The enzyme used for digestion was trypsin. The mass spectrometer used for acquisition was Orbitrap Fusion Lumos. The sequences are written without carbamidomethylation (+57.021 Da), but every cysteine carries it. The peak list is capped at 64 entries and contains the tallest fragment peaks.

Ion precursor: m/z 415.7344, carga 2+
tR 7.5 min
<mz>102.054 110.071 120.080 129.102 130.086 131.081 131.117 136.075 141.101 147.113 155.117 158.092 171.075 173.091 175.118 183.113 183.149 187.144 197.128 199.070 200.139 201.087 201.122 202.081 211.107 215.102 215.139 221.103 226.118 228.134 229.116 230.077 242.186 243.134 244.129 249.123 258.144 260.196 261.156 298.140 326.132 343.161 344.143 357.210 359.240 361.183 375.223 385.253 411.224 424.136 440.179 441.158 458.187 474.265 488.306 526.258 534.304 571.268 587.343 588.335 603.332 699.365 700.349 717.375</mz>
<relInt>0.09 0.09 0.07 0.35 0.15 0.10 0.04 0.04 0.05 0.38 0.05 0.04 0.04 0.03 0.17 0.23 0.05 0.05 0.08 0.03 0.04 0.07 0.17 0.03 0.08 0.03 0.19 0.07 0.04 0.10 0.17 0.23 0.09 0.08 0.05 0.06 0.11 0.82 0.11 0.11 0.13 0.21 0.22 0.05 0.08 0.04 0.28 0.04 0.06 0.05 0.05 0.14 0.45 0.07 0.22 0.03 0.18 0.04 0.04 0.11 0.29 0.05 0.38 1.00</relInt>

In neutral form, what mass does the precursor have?
It comes to 829.454 Da, via (m/z − 1.00728) × 2.

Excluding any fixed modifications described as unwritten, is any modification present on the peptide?
The answer is no.

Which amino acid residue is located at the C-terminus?
Lysine, K.

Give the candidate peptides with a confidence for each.
INDLDLK
How sure: very strong
Not ruled out: none found

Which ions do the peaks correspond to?
147.113: y1; 260.196: y2; 375.223: y3; 488.306: y4; 603.332: y5; 717.375: y6; 228.134: b2; 343.161: b3; 571.268: b5; 129.102: y1-H2O; 130.086: y1-NH3; 242.186: y2-H2O; 357.210: y3-H2O; 699.365: y6-H2O; 700.349: y6-NH3; 211.107: b2-NH3; 326.132: b3-NH3; 200.139: a2; 201.122: internal DL-CO; 202.081: internal ND-CO; 229.116: internal DL; 230.077: internal ND; 344.143: internal DLD; 458.187: internal NDLD

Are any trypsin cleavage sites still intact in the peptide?
Missed cleavages: none.

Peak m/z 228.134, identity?
The peak at m/z 228.134 is b2: the first 2 residues (IN), charge 1+.